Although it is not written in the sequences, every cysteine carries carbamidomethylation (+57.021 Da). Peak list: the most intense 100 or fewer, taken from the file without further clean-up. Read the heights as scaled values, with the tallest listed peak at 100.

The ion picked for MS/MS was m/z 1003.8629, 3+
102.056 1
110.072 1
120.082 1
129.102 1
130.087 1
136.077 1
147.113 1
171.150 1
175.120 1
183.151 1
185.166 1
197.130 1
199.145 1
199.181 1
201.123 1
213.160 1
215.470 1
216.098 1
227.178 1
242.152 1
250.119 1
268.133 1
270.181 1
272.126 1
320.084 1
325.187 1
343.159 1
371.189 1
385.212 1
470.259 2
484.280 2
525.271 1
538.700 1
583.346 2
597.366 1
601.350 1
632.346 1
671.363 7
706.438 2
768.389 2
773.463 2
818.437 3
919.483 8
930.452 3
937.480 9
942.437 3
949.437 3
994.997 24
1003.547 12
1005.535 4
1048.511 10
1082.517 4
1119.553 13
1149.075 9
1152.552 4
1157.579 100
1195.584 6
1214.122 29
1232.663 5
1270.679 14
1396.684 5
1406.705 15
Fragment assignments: y1 +R = 175.120 | y6 = 671.363 | y7 +F = 818.437 | y8 +T = 919.483 | y9 +E = 1048.511 | y10 +A = 1119.553 | y11 +L = 1232.663 | y17²⁺ = 937.480 | y18²⁺ +D = 994.997 | y21²⁺ +PLD = 1157.579 | y22²⁺ +L = 1214.122 | y23²⁺ +L = 1270.679 | b2 +VV = 199.145 | b3 +A = 270.181 | b5 +AE = 470.259 | b6 +L = 583.346 | y21-NH3²⁺ = 1149.075 | a2 = 171.150 | LL-CO internal = 199.181 | LL internal = 227.178 | VAA internal = 242.152 | AAE internal = 272.126 | immonium E = 102.056 | immonium F = 120.082
Rank 1: VVAAELLPLDDRDIAGELAETFPAWAAR (confidence 90%)
Formula: C136H213N35O42 | Precursor mass error: +2.0 ppm | Measured neutral mass: 3008.567 Da | Stretches of unproven order: A4-E5, P8-D10, R12-E17, P23-A27

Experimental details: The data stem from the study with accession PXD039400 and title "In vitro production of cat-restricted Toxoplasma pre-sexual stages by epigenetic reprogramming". Organisms in this study: Homo sapiens and Toxoplasma gondii RH. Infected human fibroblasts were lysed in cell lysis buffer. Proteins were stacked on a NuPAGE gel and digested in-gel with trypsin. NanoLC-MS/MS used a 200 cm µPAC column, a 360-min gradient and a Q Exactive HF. The sample: strain: RH AP2XII-1 mAID / AP2XI-2 mAID; material: infected human foreskin fibroblast cells; genotype: AP2XII-1 and AP2XI-2 conditional double knockdown (auxin-inducible degron); treatment: indole-3-acetic acid (AP2 depletion); time: 48 h; medium: DMEM with 10% fetal bovine serum. Digestion protease: trypsin. These spectra were measured on Q Exactive HF.